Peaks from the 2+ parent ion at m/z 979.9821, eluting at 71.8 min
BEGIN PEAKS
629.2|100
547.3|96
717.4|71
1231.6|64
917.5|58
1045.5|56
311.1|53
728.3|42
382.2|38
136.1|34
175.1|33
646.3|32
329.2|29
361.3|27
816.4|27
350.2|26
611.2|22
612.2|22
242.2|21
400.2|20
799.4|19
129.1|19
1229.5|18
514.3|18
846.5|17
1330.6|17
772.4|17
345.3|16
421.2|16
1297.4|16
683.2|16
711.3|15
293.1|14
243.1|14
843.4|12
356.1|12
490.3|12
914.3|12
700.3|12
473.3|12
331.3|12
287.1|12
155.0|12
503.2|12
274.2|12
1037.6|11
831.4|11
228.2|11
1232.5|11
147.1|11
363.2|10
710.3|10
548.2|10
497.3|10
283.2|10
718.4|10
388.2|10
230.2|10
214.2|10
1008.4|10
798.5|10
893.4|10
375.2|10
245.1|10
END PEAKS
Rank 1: [Delta:H(2)C(2)]-AGSSANDVWQTVAVGESVR
Probability: 0.85
PTMs: an acetaldehyde adduct on the N-terminus
Calculated mass: 1957.9494 Da
Mass error: +0.1 ppm
Explained intensity: 69%
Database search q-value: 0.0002
Protein: Putative major capsid protein (SPN3US_0075, G5DEG8)
Organism: Salmonella phage
Order not fixed by the main ion series: A1-G2
Fragment ions:
mz,ion
175.1,y1+ +R
274.2,y2+ +V
361.3,y3+ +S
490.3,y4+ +E
547.3,y5+ +G
646.3,y6+ +V
717.4,y7+ +A
816.4,y8+ +V
917.5,y9+ +T
1045.5,y10+ +Q
1231.6,y11+ +W
1330.6,y12+ +V
155.0,b2+ +[Delta:H(2)C(2)]-AG
242.2,b3+ +S
329.2,b4+ +S
400.2,b5+ +A
514.3,b6+ +N
629.2,b7+ +D
728.3,b8+ +V
914.3,b9+ +W
473.3,y4-NH3+
799.4,y8-NH3+
311.1,b4-H2O+
382.2,b5-H2O+
611.2,b7-H2O+
710.3,b8-H2O+
711.3,b8-NH3+
214.2,a3+
700.3,a8+
548.2,y5+ 13C
718.4,y7+ 13C
1232.5,y11+ 13C

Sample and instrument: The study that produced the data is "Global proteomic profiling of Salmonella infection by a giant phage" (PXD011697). Source species: Salmonella phage SPN3US. Protease for the digest: trypsin. Recorded on Orbitrap Fusion Lumos. Expect fragment mass errors of up to 0.5 m/z.